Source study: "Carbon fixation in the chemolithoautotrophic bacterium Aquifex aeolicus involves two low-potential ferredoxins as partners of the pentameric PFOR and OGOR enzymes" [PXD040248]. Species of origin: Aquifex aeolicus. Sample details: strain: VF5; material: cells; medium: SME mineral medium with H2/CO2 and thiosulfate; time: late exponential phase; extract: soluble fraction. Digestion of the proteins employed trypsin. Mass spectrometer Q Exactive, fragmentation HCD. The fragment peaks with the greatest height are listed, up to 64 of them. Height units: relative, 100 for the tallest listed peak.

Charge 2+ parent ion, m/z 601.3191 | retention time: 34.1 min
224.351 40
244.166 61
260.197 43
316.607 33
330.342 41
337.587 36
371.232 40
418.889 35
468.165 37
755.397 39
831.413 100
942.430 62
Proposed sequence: KLEPESEELK
Estimated confidence: 0.60
Observed mass: 1200.624 Da
Peak assignments: y2 (260.20), b3 (371.23), y7 (831.41), b8 (942.43)